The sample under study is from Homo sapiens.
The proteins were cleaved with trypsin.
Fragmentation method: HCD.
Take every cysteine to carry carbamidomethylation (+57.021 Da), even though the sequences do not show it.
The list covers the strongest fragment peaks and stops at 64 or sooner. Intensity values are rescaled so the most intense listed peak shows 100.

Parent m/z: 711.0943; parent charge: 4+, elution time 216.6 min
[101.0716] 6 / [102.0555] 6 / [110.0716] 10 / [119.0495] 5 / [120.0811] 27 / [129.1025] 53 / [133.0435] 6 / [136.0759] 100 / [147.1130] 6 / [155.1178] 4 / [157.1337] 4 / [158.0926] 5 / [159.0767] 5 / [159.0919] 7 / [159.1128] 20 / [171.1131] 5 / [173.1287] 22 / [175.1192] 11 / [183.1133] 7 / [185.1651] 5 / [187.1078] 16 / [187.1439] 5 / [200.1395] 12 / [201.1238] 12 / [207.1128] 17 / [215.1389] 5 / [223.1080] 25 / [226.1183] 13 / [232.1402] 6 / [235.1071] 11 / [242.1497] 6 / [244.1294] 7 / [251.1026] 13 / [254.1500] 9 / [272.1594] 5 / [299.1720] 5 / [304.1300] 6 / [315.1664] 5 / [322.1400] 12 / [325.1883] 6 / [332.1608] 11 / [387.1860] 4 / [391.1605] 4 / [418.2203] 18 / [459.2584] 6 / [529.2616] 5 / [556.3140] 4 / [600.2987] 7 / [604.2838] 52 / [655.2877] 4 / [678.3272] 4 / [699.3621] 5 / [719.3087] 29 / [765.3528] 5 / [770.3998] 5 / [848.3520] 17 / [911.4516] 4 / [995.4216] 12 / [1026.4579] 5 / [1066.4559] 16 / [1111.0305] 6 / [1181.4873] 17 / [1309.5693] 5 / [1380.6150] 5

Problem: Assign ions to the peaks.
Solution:
136.08 → Imm-Y
604.28 → y5
719.31 → y6
120.08 → Imm-F
223.11 → SY-CO internal
173.13 → SL-CO internal
159.11 → a2
418.22 → y3
1181.49 → y10
848.35 → y7
207.11 → YA-CO internal
187.11 → b2
1066.46 → y9
251.10 → SY internal
995.42 → y8
322.14 → SYA internal
201.12 → SL internal
200.14 → KA internal
175.12 → y1
235.11 → YA internal
332.16 → b3-H2O
254.15 → ASL-H2O internal
159.09 → Imm-W
244.13 → DK internal
183.11 → SL-H2O internal
304.13 → SYA-H2O internal
102.06 → Imm-E
242.15 → AVA internal
232.14 → y2
1111.03 → y21 2+
158.09 → y1-NH3
1380.62 → y12
272.16 → ASL internal
159.08 → AS internal
1309.57 → y11
315.17 → DKA internal
171.11 → AV internal
655.29 → y11 2+
387.19 → SLAD internal

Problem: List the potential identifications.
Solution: VSYASLADVDKAVAAAKDAFEN[+0.9840]GEWGR [0.90]

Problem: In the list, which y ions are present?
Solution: y1, y2, y3, y5, y6, y7, y8, y9, y10, y11, y12 and y21.